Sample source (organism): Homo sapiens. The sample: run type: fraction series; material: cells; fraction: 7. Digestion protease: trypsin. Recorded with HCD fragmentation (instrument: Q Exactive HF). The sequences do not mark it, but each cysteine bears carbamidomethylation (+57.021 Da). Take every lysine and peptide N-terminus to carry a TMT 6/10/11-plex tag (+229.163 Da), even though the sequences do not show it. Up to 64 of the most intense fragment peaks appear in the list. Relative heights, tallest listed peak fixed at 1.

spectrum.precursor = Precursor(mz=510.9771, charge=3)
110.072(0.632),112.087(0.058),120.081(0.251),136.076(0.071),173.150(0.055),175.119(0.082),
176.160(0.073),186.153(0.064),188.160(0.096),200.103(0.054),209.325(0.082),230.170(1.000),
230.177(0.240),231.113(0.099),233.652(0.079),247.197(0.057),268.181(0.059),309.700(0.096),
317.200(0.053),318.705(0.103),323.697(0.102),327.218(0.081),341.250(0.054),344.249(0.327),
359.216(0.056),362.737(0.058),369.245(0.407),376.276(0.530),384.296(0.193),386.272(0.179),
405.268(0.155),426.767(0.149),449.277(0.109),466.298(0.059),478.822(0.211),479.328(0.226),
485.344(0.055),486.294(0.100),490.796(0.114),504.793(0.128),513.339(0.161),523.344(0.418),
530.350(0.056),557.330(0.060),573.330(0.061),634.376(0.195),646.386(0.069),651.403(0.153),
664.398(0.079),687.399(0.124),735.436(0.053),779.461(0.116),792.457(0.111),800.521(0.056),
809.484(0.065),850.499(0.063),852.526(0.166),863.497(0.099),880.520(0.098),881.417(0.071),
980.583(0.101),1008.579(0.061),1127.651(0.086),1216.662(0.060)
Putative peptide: RPPTAGAQFK [0.99]
Precursor mass error: +0.7 ppm | Backbone bonds with an ion: 7 of 9 | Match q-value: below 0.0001 | Source protein: Unconventional myosin-Ia (MYO1A, Q9UBC5) | Organism: Homo sapiens | Stretches of unproven order: P2-T4
Annotation: 376.276 = y1 | 523.344 = y2 | 651.403 = y3 | 779.461 = y5 | 850.499 = y6 | 573.330 = y9++ | 386.272 = b1 | 809.484 = b6 | 880.520 = b7 | 1008.579 = b8 | 504.793 = b8++ | 634.376 = y3-NH3 | 1127.651 = y9-H2O | 466.298 = b2-NH3 | 233.652 = b2-NH3++ | 664.398 = b4-NH3 | 735.436 = b5-NH3 | 792.457 = b6-NH3 | 863.497 = b7-NH3 | 852.526 = a7 | 980.583 = a8 | 200.103 = internal-AGA | 112.087 = imm(R-NH3) | 120.081 = imm(F) | 230.170 = whole tag